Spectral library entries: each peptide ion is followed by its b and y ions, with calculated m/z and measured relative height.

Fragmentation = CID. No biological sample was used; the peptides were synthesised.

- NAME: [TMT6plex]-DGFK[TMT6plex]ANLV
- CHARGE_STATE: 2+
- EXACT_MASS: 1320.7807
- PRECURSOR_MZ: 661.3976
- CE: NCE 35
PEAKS
    1091.6250, 1 b6
    977.5981, 31 y7
    920.5767, 2 y6
    906.5449, 2 b4
    773.5082, 17 y5
    602.8582, 100 b7^2
    549.2870, 15 b3
    546.3161, 62 b6^2
    489.2946, 11 b5^2
    453.7761, 17 b4^2
    402.2186, 3 b2
    345.2133, 21 y3
$$$$

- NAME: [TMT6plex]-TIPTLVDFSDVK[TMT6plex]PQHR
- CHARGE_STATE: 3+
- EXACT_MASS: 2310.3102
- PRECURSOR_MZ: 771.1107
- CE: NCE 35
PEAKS
    1556.8383, 2 y11
    1457.7699, 3 y10
    1417.7776, 2 b11
    1342.7429, 2 y9
    1318.7092, 17 b10
    1203.6823, 1 b9
    1195.6744, 4 y8
    1116.6503, 1 b8
    1108.6425, 3 y7
    1069.1066, 26 b15^2
    1000.5771, 5 b14^2
    993.6155, 7 y6
    991.0571, 7 y15^2
    969.5818, 38 b7
    936.5478, 3 b13^2
    934.5150, 64 y14^2
    894.5471, 6 y5
    888.0214, 38 b12^2
    885.9886, 4 y13^2
    854.5549, 8 b6
    835.4648, 5 y12^2
    778.9228, 2 y11^2
    755.4865, 18 b5
    729.3885, 6 y10^2
    671.8751, 100 y9^2
    642.4024, 6 b4
    598.3409, 4 y8^2
    554.8249, 3 y7^2
    537.2892, 34 y4
    497.3114, 61 y6^2
    447.7772, 7 y5^2
    444.3019, 25 b2
    331.2179, 10 b1
    312.1779, 3 y2
$$$$

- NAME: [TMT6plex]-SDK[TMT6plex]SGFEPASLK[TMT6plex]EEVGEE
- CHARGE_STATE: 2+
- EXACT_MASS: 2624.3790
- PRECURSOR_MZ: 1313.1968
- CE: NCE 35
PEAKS
    1836.9065, 4 y15
    1749.8744, 6 y14
    1692.8529, 2 y13
    1577.8575, 6 b11
    1545.7845, 6 y12
    1464.7734, 3 b10
    1416.7419, 44 y11
    1377.7415, 8 b9
    1248.6521, 21 y9
    1239.6702, 29 b17^2
    1209.6516, 51 b7
    1175.1489, 18 b16^2
    1161.6200, 9 y8
    1155.0992, 5 y17^2
    1146.6382, 22 b15^2
    1097.1040, 100 b14^2
    1080.6090, 13 b6
    1048.5360, 12 y7
    1032.5826, 32 b13^2
    968.0613, 22 b12^2
    933.5406, 4 b5
    876.5191, 5 b4
    789.4871, 6 b3
    432.2292, 7 b2
$$$$

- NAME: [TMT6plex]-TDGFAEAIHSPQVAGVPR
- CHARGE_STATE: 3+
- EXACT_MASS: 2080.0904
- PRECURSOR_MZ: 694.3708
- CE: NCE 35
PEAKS
    1258.6266, 2 b10
    1231.6906, 2 y12
    1171.5945, 2 b9
    1160.6534, 2 y11
    1047.5695, 23 y10
    1034.5356, 62 b8
    953.9966, 7 b17^2
    921.4515, 43 b7
    910.5105, 61 y9
    905.4703, 13 b16^2
    875.9472, 2 y17^2
    855.9361, 6 b15^2
    850.4144, 24 b6
    827.4254, 6 b14^2
    823.4785, 100 y8
    818.4337, 11 y16^2
    791.9068, 7 b13^2
    742.3726, 6 b12^2
    726.4257, 4 y7
    721.3718, 9 b5
    716.3888, 1 y14^2
    680.8702, 5 y13^2
    678.3433, 10 b11^2
    650.3347, 13 b4
    629.8169, 79 b10^2
    616.3489, 17 y12^2
    598.3671, 7 y6
    586.3009, 54 b9^2
    580.8304, 3 y11^2
    524.2883, 23 y10^2
    503.2663, 2 b3
    499.2987, 8 y5
    455.7589, 2 y9^2
    446.2448, 10 b2
    428.2616, 6 y4
    412.2429, 3 y8^2
    331.2179, 1 b1
    272.1717, 5 y2
$$$$